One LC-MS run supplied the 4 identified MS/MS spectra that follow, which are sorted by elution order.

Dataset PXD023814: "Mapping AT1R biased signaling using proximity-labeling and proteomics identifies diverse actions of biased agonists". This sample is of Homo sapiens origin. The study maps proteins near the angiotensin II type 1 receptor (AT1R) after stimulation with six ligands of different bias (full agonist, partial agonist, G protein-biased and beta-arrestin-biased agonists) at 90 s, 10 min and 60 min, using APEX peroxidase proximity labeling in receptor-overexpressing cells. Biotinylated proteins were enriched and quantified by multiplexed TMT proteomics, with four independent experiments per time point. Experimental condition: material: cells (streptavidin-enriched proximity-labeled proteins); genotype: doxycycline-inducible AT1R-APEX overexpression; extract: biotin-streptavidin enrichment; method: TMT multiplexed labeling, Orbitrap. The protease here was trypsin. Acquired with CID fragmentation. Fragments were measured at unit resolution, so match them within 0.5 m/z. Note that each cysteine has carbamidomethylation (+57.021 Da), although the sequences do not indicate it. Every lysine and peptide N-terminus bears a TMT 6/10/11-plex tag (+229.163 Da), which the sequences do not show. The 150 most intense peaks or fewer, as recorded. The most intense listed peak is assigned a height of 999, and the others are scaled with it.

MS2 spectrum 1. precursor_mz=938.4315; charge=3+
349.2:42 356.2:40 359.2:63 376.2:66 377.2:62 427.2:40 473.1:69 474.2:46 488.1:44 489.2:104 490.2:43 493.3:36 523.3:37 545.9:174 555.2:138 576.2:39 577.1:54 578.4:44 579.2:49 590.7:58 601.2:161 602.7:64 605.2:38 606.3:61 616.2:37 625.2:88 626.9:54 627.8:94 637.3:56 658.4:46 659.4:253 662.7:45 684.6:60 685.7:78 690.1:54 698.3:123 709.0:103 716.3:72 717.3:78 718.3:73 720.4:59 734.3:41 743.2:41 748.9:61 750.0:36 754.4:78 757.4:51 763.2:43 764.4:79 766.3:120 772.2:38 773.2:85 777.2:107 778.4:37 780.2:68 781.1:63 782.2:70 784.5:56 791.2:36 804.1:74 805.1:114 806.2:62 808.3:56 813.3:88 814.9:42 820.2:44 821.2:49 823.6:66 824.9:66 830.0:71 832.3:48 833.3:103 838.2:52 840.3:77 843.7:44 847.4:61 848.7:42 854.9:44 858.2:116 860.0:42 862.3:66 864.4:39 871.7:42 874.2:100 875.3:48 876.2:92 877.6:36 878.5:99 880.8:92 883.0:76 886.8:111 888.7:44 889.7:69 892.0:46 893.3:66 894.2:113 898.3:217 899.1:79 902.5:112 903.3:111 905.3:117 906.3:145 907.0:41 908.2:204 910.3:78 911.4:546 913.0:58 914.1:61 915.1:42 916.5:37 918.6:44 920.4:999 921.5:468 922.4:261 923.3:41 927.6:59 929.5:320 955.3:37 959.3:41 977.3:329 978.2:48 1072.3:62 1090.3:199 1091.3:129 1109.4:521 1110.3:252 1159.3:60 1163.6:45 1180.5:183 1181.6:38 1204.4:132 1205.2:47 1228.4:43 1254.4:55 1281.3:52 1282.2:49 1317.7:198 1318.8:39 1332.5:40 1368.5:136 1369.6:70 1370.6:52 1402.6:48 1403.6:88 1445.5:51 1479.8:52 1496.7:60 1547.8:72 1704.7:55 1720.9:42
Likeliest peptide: ECEEEAINIQSTAPEEEHESPR, probability 99%
Monoisotopic mass: 2812.2660 Da
Taxon: Homo sapiens
Stretches of unproven order: E1-E4, S11-T12, P14-E16, E19-R22
Fragment annotation: 488.1 y4, 489.2 b6^2, 545.9 b7^2, 555.2 y9^2, 625.2 y5, 659.4 b9^2, 754.4 y6, 777.2 b4, 805.1 y14^2, 906.3 b5, 977.3 b6, 978.2 b6+i, 1090.3 b7, 1091.3 b7+i, 1109.4 y9, 1110.3 y9+i, 1180.5 y10, 1181.6 y10+i, 1204.4 b8, 1205.2 b8+i, 1317.7 b9, 1318.8 b9+i, 1368.5 y12, 1369.6 y12+i, 1445.5 b10, 1704.7 b13

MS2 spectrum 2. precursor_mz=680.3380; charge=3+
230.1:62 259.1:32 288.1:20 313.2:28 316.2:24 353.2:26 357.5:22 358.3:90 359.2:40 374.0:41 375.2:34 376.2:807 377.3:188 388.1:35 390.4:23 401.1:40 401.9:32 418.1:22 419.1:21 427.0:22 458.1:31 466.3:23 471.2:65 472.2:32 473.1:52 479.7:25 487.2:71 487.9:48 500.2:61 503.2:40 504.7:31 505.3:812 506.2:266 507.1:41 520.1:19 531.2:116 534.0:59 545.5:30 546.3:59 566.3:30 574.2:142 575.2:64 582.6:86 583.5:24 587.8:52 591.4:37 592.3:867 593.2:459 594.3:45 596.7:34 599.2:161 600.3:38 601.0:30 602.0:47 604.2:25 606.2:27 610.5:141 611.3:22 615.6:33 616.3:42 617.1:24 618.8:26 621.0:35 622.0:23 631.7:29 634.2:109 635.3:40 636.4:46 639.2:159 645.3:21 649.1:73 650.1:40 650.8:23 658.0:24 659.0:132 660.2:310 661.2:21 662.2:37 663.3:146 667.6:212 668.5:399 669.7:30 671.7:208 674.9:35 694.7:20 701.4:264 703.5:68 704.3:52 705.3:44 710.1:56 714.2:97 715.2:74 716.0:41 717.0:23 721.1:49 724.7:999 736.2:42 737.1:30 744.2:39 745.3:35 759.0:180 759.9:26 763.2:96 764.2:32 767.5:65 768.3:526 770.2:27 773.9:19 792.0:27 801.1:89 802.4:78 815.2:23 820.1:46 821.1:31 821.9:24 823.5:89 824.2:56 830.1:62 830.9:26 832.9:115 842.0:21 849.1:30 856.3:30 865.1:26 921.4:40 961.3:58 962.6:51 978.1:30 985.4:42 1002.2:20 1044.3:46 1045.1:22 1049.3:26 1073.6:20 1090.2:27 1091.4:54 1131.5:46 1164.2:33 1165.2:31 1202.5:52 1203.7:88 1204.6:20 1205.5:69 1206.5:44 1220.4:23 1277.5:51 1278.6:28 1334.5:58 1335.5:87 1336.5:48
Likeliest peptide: QLQDSCEEDLSEK, probability 99%
Monoisotopic mass: 2037.9930 Da
Taxon: Homo sapiens
Stretches of unproven order: Q1-L2, S5-C6
Fragment annotation: 358.3 b1 or y1-H2O, 376.2 y1, 377.3 y1+i, 471.2 b2, 505.3 y2, 506.2 y2+i, 531.2 y7-NH3^2 or y7-H2O^2, 574.2 y3-H2O, 575.2 y3-H2O+i, 592.3 y3, 599.2 b3, 600.3 b3+i, 610.5 b8^2, 659.0 b9-H2O^2, 663.3 y9^2, 667.6 b9^2, 714.2 b4, 724.7 b10^2, 759.0 b11-H2O^2, 768.3 b11^2, 823.5 b12-H2O^2, 961.3 b6, 1334.5 b9

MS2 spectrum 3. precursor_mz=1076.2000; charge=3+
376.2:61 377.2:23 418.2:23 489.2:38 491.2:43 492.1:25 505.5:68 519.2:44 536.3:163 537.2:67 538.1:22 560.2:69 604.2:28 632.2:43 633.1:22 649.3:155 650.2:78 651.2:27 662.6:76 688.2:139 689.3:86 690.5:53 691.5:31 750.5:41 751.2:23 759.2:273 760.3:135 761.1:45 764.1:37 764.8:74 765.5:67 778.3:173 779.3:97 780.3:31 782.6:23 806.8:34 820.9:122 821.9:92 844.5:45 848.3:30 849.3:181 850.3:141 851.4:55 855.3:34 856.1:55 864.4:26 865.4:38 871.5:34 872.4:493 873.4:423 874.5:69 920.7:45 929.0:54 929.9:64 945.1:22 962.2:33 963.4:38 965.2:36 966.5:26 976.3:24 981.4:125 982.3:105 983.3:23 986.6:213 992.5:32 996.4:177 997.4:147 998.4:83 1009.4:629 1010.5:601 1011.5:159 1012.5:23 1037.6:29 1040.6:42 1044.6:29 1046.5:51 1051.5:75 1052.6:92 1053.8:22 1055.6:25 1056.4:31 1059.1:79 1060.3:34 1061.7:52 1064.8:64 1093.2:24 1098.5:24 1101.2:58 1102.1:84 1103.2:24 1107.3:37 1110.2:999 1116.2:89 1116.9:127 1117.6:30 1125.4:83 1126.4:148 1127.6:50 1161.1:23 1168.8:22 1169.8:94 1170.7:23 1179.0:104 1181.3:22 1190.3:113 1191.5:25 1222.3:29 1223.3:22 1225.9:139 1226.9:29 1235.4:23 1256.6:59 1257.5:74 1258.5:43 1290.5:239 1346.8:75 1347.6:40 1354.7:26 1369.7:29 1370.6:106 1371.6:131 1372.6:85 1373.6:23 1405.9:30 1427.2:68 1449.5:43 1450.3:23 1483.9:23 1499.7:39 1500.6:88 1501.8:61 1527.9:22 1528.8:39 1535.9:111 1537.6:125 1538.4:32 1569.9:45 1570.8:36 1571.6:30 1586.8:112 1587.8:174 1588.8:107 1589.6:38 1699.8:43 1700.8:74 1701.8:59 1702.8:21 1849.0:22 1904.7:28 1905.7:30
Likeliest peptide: TSAAQAIHPGCGFLSENMEFAELCK, probability 99%
Monoisotopic mass: 3225.5663 Da
Taxon: Homo sapiens
Stretches of unproven order: T1-S2, P9-L14, N17-M18
Fragment annotation: 376.2 y1, 418.2 b2, 489.2 b3, 519.2 y2-NH3, 536.3 y2, 537.2 y2+i, 560.2 b4, 649.3 y3, 650.2 y3+i, 688.2 b5, 759.2 b6, 778.3 y4, 779.3 y4+i, 820.9 b14^2, 849.3 y5, 864.4 b15^2, 872.4 b7, 996.4 y6, 1009.4 b8, 1116.2 b19^2, 1125.4 y7, 1370.6 y9, 1499.7 y10, 1586.8 y11

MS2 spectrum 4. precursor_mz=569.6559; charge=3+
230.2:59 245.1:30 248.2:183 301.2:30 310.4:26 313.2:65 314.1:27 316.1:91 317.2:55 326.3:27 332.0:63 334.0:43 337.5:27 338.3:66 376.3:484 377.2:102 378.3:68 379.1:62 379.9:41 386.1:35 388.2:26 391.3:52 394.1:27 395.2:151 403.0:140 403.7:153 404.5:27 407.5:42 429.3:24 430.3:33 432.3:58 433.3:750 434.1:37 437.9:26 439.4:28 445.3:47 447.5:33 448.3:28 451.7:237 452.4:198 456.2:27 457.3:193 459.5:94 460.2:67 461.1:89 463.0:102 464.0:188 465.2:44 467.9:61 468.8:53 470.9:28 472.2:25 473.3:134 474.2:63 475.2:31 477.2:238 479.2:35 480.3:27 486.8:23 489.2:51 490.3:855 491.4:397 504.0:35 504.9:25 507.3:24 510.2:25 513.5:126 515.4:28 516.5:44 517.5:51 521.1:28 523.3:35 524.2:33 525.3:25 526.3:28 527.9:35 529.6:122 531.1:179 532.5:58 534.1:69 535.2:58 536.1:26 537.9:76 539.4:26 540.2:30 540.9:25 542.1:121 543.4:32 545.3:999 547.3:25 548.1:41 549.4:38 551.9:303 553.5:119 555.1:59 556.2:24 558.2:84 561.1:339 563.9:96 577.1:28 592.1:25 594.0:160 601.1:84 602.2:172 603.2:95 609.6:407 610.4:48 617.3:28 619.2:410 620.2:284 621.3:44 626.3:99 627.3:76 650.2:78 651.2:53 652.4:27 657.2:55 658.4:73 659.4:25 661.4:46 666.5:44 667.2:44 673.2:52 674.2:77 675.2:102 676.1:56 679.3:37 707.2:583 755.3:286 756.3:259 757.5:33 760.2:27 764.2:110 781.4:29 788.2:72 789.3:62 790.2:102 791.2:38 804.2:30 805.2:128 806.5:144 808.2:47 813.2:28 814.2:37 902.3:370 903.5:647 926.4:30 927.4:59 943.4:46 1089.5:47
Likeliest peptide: SPVIEFWENK, probability 99%
Monoisotopic mass: 1705.9445 Da
Taxon: Homo sapiens
Stretches of unproven order: S1-I4
Fragment annotation: 376.3 y1, 377.2 y1+i, 451.7 b6^2, 473.3 y2-NH3, 477.2 y5^2, 490.3 y2, 545.3 b7^2, 602.2 y3-NH3, 609.6 b8^2, 619.2 y3, 626.3 b4, 755.3 b5, 805.2 y4, 902.3 b6